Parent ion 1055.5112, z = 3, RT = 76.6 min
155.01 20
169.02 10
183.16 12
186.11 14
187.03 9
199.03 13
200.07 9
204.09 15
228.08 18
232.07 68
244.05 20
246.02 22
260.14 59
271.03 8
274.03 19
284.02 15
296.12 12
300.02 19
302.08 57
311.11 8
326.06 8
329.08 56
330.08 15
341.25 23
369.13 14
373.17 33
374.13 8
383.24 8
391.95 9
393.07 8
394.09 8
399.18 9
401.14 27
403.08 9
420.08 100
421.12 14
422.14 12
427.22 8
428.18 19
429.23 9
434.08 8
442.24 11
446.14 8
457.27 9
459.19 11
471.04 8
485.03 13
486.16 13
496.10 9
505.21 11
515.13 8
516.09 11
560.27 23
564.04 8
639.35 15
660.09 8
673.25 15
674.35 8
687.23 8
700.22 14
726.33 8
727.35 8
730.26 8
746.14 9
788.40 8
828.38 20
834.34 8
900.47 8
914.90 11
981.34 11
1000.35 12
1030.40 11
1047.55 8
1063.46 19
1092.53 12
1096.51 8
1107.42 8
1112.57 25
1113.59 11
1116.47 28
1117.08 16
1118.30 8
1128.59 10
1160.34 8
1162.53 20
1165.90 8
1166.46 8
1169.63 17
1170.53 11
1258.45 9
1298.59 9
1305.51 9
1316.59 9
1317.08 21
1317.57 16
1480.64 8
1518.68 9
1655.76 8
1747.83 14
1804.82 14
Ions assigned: y1-H2O at 186.11, y1 at 204.09, a2 at 232.07, b2 at 260.14, y6^2+ at 373.17, b3 at 420.08, b3 13C at 421.12, y3-H2O at 428.18, y3 at 446.14, a4 at 505.21, y4 at 560.27, y5 at 673.25, y5 13C at 674.35, b6 at 687.23, y6-H2O at 726.33, y6-NH3 at 727.35, y13-H2O^2+ at 788.40, y7-NH3 at 828.38, b7 at 834.34, b9 at 1030.40, y19-H2O^2+ at 1107.42, y19^2+ at 1116.47, b20^2+ at 1160.34, y10 at 1169.63, y10 13C at 1170.53, y23^2+ at 1316.59, y15 at 1804.82
Best hit: C[Carbamidomethyl]VC[Carbamidomethyl]LPGFVPSDKPNYC[Carbamidomethyl]TPLNTALNLEK[Carbamidomethyl], 65% / C[Carbamidomethyl]VC[Carbamidomethyl]LPGFVPSDKPNYC[Carbamidomethyl]TPLNTALNLE[Carbamidomethyl]K, 10%
Same sequence; the site is what is uncertain.
Neutral mass: 3163.512 Da

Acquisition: The proteins underwent trypsin digestion. Method used for fragmentation: HCD. MS2 resolution: low (0.5 m/z tolerance).